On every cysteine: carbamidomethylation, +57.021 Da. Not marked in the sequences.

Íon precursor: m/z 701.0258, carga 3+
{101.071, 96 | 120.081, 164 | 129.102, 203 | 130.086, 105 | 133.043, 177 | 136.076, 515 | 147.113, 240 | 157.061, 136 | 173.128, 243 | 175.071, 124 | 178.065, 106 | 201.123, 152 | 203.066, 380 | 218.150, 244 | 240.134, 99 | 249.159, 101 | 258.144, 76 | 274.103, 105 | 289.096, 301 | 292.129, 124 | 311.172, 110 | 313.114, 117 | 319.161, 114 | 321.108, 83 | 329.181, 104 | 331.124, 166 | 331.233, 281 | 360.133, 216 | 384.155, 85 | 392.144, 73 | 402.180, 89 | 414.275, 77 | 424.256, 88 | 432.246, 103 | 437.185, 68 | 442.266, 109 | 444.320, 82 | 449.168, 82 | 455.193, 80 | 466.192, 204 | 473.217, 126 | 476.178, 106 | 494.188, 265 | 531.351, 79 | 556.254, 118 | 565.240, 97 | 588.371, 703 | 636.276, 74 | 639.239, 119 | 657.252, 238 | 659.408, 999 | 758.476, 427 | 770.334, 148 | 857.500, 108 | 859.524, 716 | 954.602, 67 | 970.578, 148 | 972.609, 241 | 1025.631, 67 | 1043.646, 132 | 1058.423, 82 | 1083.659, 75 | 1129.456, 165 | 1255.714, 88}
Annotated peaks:
| m/z | ion |
|---|---|
| 147.11 | y1 |
| 218.15 | y2 |
| 331.23 | y3 |
| 444.32 | y4 |
| 531.35 | y5 |
| 588.37 | y6 |
| 659.41 | y7 |
| 758.48 | y8 |
| 859.52 | y9 |
| 972.61 | y10 |
| 1043.65 | y11 |
| 203.07 | b2 |
| 274.10 | b3 |
| 331.12 | b4 |
| 494.19 | b5 |
| 657.25 | b6 |
| 770.33 | b7 |
| 1058.42 | b9 |
| 1129.46 | b10 |
| 129.10 | y1-H2O |
| 130.09 | y1-NH3 |
| 201.12 | y2-NH3 |
| 954.60 | y10-H2O |
| 1025.63 | y11-H2O |
| 313.11 | b4-H2O |
| 476.18 | b5-H2O |
| 639.24 | b6-H2O |
| 175.07 | a2 |
| 466.19 | a5 |
| 240.13 | internal GSI-H2O |
| 258.14 | internal GSI |
| 289.10 | internal CQ |
| 292.13 | internal AGY |
| 329.18 | internal TVAG |
| 360.13 | internal CQA |
| 384.16 | internal GYY |
| 402.18 | internal ICQ |
| 437.19 | internal YIC |
| 455.19 | internal AGYY |
| 473.22 | internal ICQA |
| 565.24 | internal YICQ |
| 101.07 | immonium Q |
| 133.04 | immonium C(cam) |
| 136.08 | immonium Y |
Shortlist:
- SDAGYYICQALTVAGSILAK, 99%
PTMs: only the fixed ones | Formula: C93H149N23O30S | Explained intensity: 81% | Backbone bonds with an ion: 17 of 19 | Source protein: Roundabout homolog 2 (Robo2, Q7TPD3) | Protein positions: 388-407 | Neutral mass: 2100.056 Da | Order taken from the database: S1-D2, C8-Q9

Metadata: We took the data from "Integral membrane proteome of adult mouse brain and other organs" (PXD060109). The material is from Mus musculus. Experimental condition: genotype: wild type; material: forebrain; extract: integral membrane fraction (carbonate-extracted); time: adult. The proteins had been digested by trypsin.